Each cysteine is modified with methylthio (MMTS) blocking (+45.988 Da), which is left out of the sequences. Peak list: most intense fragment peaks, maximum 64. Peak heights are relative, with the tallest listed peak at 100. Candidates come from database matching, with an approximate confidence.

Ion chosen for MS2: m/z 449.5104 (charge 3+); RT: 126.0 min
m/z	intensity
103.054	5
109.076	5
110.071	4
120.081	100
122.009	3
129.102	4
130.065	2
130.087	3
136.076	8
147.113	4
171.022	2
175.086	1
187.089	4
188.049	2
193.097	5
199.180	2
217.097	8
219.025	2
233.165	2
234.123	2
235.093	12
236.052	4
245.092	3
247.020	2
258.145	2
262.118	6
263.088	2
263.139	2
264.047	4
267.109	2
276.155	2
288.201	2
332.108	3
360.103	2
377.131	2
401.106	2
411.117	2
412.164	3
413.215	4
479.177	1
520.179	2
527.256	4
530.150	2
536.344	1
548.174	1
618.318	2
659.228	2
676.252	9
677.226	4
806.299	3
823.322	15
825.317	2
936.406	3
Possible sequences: {"FNCLFCNHEK": "99%"}
Calculated monoisotopic mass: 1345.5076 Da; Mass error: +1.3 ppm; Explained intensity: 74%; Bonds covered: 8 of 9; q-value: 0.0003; Precursor neutral mass: 1345.509 Da; Order not fixed by the main ion series: F1-N2
Peak identities:
* 120.081 = Imm-F
* 823.322 = y6
* 235.093 = internal CL-CO
* 676.252 = y5
* 262.118 = b2
* 527.256 = y4
* 110.071 = Imm-H
* 264.047 = internal NC
* 236.052 = internal NC-CO
* 129.102 = y1-H2O
* 147.113 = y1
* 413.215 = y3
* 245.092 = b2-NH3
* 806.299 = y6-NH3
* 412.164 = y6++
* 936.406 = y7
* 130.087 = y1-NH3
* 530.150 = internal CNHE
* 263.088 = internal CL
* 276.155 = y2
* 267.109 = internal HE
* 659.228 = y5-NH3
* 401.106 = internal CNH
* 258.145 = y2-H2O
* 377.131 = internal NCL
* 411.117 = b3
* 234.123 = a2
* 548.174 = internal FCNH

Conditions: This sample is of Saccharomyces cerevisiae origin. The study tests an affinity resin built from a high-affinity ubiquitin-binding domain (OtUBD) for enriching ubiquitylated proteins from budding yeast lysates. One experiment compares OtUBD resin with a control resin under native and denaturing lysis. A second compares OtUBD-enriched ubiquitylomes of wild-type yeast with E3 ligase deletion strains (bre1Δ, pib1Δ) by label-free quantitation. Recorded for this sample: material: whole cell lysate, affinity pulldown eluate; medium: YPD; time: mid-exponential phase. The proteins underwent trypsin digestion. Instrument: Q Exactive.